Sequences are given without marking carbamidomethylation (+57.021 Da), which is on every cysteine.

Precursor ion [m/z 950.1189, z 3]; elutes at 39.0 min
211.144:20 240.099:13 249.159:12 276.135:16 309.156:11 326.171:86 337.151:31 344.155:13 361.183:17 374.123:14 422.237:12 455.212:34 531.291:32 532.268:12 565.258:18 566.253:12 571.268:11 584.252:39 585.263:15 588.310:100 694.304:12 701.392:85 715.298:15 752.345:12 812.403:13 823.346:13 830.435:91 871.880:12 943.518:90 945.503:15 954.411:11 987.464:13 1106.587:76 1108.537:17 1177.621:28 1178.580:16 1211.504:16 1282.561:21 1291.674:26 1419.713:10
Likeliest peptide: (pyro)-EQPLDEEMKEAFQNAYLELGGLGER (65%) / another sequence or form (35%)
Peak identities:
m/z 211.14: internal PL
m/z 240.10: b2
m/z 276.14: internal FQ
m/z 309.16: a3
m/z 326.17: internal PLD
m/z 337.15: b3
m/z 344.16: y3-NH3
m/z 361.18: y3
m/z 455.21: internal PLDE
m/z 531.29: y5
m/z 565.26: b5
m/z 584.25: internal PLDEE
m/z 588.31: y6
m/z 694.30: b6
m/z 701.39: y7
m/z 715.30: internal PLDEEM
m/z 823.35: b7
m/z 830.44: y8
m/z 871.88: b15^2
m/z 943.52: y9
m/z 1106.59: y10
m/z 1177.62: y11
m/z 1282.56: b11
m/z 1291.67: y12
m/z 1419.71: y13

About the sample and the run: Organism: Mus musculus. The sample: strain: C57BL/6J; material: retina; extract: global proteome (no glycan enrichment). The enzyme used for digestion was trypsin. Instrument: LTQ Orbitrap Velos, HCD.